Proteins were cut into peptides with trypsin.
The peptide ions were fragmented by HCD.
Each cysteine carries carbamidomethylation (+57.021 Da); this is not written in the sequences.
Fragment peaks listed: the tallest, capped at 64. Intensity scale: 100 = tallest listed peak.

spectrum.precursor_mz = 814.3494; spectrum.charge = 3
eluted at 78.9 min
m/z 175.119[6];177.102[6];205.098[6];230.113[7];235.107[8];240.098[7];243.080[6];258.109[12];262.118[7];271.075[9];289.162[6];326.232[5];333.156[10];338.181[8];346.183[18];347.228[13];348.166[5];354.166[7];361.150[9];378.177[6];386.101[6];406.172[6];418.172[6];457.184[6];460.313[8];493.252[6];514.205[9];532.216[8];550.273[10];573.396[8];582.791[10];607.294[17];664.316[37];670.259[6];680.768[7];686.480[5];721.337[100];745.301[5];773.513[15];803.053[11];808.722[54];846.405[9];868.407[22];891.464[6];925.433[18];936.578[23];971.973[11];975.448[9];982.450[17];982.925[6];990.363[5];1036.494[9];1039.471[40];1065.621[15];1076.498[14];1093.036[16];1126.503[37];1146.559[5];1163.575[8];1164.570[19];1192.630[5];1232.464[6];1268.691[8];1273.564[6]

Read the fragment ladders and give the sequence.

Precursor m/z 814.3494 at 3+ works out to 2440.026 Da neutral mass.

y series, reading in from the C-terminus, initial value water plus a proton (19.018):
y1 175.119: +156.101 = R
y(n) 289.162: +114.043 = tentatively N, or G + G
y(n) 346.183: +57.021 = G
y(n) 493.252: +147.069 = F
y(n) 550.273: +57.021 = G
y(n) 607.294: +57.021 = G
y(n) 664.316: +57.022 = G
y(n) 721.337: +57.021 = G
y(n) 868.407: +147.070 = F
y(n) 925.433: +57.026 = G
y(n) 982.450: +57.017 = G
y(n) 1039.471: +57.021 = G
y(n) 1126.503: +87.032 = S
y(n) 1273.564: +147.061 = F
Final y -> MH+: 1167.47 = a gap, left open

b fragments, read from the N-terminus, starting with one proton (1.007):
b(n) 361.150: +360.143 = a gap, left open
b(n) 418.172: +57.022 = G
b(n) 532.216: +114.044 = tentatively N, or G + G

b 532.216 plus y 1273.564 differs from the neutral mass plus two protons by 636.26 = a gap, left open

From these steps alone: <360.143>G<114.044><636.26>FSGGGFGGGGFG<114.043>R.

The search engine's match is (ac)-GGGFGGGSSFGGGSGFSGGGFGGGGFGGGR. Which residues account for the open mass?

(ac)-GGGF weighs 360.143, for the gap of 360.143.
GG weighs 114.043, for the gap of 114.044.
SSFGGGSG weighs 636.250, for the gap of 636.26.
GG weighs 114.043, for the gap of 114.043.
The peptide's calculated mass is 2440.022 Da.

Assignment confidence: 99%
Explained peaks: 721.337 -> y9, 1039.471 -> y13, 664.316 -> y8, 1126.503 -> y14, 868.407 -> y10, 925.433 -> y11, 346.183 -> y4, 607.294 -> y7, 982.450 -> y12, 333.156 -> a4, 550.273 -> y6, 361.150 -> b4, 514.205 -> b7-H2O, 532.216 -> b7, 235.107 -> SF internal, 262.118 -> GGF internal, 418.172 -> b5, 205.098 -> GF internal, 177.102 -> GF-CO internal, 289.162 -> y3, 493.252 -> y5, 1273.564 -> y15, 457.184 -> b6-H2O, 175.119 -> y1